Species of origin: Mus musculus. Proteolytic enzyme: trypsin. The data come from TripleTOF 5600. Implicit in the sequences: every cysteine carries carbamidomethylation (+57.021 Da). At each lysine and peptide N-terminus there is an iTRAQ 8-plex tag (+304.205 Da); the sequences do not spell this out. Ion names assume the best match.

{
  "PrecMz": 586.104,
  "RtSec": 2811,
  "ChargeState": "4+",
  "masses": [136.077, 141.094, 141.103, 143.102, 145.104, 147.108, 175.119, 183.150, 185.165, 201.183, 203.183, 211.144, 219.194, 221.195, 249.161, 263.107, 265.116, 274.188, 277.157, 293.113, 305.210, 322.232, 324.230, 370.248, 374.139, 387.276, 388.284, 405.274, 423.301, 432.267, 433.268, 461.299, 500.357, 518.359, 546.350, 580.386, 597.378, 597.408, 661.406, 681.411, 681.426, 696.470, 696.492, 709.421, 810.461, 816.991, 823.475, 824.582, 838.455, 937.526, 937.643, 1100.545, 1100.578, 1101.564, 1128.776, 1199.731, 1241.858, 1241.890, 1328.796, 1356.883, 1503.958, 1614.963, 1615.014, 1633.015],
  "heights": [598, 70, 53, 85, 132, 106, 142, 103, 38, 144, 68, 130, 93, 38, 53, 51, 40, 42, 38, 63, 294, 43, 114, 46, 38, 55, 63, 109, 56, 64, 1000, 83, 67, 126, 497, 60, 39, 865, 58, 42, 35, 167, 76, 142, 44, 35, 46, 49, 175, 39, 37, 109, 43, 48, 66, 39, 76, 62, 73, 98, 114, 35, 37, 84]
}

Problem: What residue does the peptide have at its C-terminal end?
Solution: That is arginine (R).

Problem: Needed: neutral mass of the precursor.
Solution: 2340.387 Da, from (m/z − 1.00728) × 4.

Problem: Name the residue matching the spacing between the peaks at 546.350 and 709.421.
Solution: With a residue mass of 163.063, tyrosine (Y) matches the gap of 163.071.

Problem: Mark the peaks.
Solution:
| m/z | ion |
|---|---|
| 175.119 | y1 +R |
| 274.188 | y2 +V |
| 387.276 | y3 +L |
| 500.357 | y4 +L |
| 597.408 | y5 +P |
| 696.470 | y6 +V |
| 1128.776 | y7 +K |
| 1241.858 | y8 +I |
| 1356.883 | y9 +D |
| 1503.958 | y10 +F |
| 1633.015 | y11 +E |
| 816.991 | y11²⁺ |
| 433.268 | b1 +Q |
| 546.350 | b2 +L |
| 709.421 | b3 +Y |
| 838.455 | b4 +E |
| 1100.545 | b6 +FD |
| 823.475 | b8²⁺ +IK |
| 370.248 | y3-NH3 |
| 580.386 | y5-NH3 |
| 1615.014 | y11-H2O |
| 405.274 | a1 |
| 518.359 | a2 |
| 681.426 | a3 |
| 810.461 | a4 |
| 183.150 | int PL-CO |
| 211.144 | int PL |
| 249.161 | int LY-CO |
| 265.116 | int YE-CO |
| 277.157 | int LY |
| 293.113 | int YE |
| 324.230 | int PLL |
| 136.077 | immonium Y |
| 305.210 | whole tag |

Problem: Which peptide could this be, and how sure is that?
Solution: QLYEFDIKVPLLVR 99%

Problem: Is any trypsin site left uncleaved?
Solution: 1, after K8.